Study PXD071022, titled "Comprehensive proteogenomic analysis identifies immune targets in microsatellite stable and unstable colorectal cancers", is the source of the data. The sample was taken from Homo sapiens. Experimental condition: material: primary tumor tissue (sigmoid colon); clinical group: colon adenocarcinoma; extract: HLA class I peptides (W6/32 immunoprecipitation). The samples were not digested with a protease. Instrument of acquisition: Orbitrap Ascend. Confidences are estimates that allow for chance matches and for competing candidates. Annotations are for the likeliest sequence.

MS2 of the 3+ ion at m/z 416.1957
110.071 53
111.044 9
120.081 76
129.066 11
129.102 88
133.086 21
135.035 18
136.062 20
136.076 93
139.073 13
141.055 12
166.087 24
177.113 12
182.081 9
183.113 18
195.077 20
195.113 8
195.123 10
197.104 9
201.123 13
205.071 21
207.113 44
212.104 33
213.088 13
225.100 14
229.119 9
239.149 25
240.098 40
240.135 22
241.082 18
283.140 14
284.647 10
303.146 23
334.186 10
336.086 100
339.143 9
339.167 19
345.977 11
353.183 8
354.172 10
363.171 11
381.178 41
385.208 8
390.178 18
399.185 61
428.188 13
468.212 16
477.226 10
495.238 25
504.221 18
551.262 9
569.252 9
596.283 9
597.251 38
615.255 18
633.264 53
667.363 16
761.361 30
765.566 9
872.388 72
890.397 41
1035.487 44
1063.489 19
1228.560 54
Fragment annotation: Imm-H (110.071); Imm-F (120.081); y1 (166.087); b2-H2O (240.098); b2-NH3 (241.082); y2 (303.146); NSH internal (339.143); b3-H2O (339.167); y3 (390.178); b4-H2O (468.212); y8²⁺ (495.238); y4 (504.221); y5-H2O (615.255); y5 (633.264); y6 (761.361); y7-H2O (872.388); y7 (890.397); b9-H2O (1063.489)
Peptide: QEVEKENSHF (99%)
Modifications: none
Chemical formula: C53H79N15O20
Mass error: +2.2 ppm
Explained intensity: 35%
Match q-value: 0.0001
Protein: Tubulin-specific chaperone C (TBCC, Q15814)
Protein's organism: Homo sapiens
Neutral mass: 1245.565 Da